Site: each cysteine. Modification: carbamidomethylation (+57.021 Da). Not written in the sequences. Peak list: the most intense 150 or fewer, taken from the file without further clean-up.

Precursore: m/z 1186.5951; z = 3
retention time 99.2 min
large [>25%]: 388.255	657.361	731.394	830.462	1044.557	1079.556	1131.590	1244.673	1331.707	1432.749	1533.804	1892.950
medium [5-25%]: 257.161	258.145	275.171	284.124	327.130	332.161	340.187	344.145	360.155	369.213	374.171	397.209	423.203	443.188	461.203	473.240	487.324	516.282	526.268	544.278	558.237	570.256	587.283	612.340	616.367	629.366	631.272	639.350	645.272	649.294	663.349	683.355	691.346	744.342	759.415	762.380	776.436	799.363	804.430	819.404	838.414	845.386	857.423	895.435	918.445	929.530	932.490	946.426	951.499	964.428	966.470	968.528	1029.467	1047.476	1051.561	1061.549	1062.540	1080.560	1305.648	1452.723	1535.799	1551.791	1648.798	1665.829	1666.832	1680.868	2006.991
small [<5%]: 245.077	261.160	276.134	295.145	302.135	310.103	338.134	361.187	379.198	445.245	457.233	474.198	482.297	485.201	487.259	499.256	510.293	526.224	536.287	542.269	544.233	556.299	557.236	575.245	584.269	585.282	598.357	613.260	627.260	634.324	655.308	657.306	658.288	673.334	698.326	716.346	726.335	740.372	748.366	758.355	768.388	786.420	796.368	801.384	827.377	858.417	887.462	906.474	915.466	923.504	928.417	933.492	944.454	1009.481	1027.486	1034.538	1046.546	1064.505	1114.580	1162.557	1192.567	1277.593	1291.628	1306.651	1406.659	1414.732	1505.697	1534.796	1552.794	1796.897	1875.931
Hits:
* FLGPEIFFQPEFVNPDFTTSLSDVVDEVIQK: 0.99
Modified residues: none
Formula: C167H245N35O51
Intensity explained: 72%
Bond coverage: 24 of 30
Neutral mass: 3556.763 Da
Identified fragments:
245.077 → internal DE
257.161 → y2-H2O
258.145 → y2-NH3
261.160 → b2
275.171 → y2
276.134 → internal FQ
284.124 → internal GPE
295.145 → internal FF
302.135 → internal SDV
327.130 → internal NPD
340.187 → internal PEI
344.145 → internal VDE
360.155 → internal PDF
361.187 → internal FVN
374.171 → internal PEF
388.255 → y3
397.209 → internal LGPE
423.203 → internal FFQ
457.233 → internal DEVI
461.203 → internal PDFT
473.240 → internal PEFV
474.198 → internal NPDF
487.324 → y4
516.282 → a5
526.268 → b5-H2O
536.287 → internal IFFQ
544.278 → b5
587.283 → internal PEFVN
598.357 → y5-H2O
616.367 → y5
629.366 → a6
634.324 → internal PEIFF
639.350 → b6-H2O
657.361 → b6
731.394 → y6
762.380 → internal PEIFFQ
776.436 → a7
786.420 → b7-H2O
804.430 → b7
830.462 → y7
923.504 → a8
929.530 → y8
951.499 → b8
1044.557 → y9
1051.561 → a9
1061.549 → b9-H2O
1079.556 → b9
1080.560 → b9 isotope
1131.590 → y10
1244.673 → y11
1305.648 → b11
1306.651 → b11 isotope
1331.707 → y12
1414.732 → y13-H2O
1432.749 → y13
1452.723 → b12
1533.804 → y14
1534.796 → y14 isotope
1535.799 → y14 2nd isotope
1551.791 → b13
1552.794 → b13 isotope
1648.798 → b14-NH3
1665.829 → b14
1666.832 → b14 isotope
1680.868 → y15
1875.931 → y17-NH3
1892.950 → y17
2006.991 → y18

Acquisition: Species: Schistosoma mansoni. Protease used: trypsin.